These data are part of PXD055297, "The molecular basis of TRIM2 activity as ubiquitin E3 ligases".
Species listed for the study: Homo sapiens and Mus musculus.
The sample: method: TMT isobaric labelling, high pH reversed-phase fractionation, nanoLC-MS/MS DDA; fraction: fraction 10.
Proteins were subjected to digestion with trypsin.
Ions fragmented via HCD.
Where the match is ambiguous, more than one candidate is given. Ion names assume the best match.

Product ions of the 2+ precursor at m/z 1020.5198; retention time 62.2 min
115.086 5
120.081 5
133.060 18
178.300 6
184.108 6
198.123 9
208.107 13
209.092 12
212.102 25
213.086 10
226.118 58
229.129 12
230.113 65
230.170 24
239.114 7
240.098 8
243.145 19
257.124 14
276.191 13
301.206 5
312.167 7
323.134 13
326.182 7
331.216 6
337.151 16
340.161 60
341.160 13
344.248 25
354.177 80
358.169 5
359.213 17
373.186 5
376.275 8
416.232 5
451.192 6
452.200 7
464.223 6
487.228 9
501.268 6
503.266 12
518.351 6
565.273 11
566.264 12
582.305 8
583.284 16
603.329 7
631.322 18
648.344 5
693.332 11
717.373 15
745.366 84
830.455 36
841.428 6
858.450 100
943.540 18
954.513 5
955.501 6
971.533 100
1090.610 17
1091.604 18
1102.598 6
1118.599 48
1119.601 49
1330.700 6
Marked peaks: b7 (971.533); b6 (858.450); b5 (745.366); internal QPQ (354.177); y2 (230.113); y3-H2O (340.161); internal QP (226.118); b8 13C (1119.601); b8 (1118.599); a6 (830.455); y2-H2O (212.102); intact tag (230.170); a7 (943.540); y1 (133.060); b4 (631.322); a8 13C (1091.604); b1 (359.213); a8 (1090.610); y5 (583.284); a5 (717.373); internal QQ (257.124); internal QQ-CO (229.129); b3 (503.266); internal PNQPQQ (693.332); internal PNQPQ (565.273); y2-NH3 (213.086); internal FPNQ (487.228); internal QP-CO (198.123); a4 (603.329); a1 (331.216); b6-NH3 (841.428); b2 (416.232); immonium F (120.081); y3 (358.169); b7-NH3 (954.513)
Putative peptide: [TMT6plex]-EGSQNLLFPNQPQQPN [0.99]
Modified residues: a TMT 6/10/11-plex tag on the N-terminus | Error: -1.2 ppm | Matched intensity: 79% | Backbone bonds with an ion: 12 of 15 | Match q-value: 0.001 | Observed mass: 2039.025 Da | Termini: one end was not made by the enzyme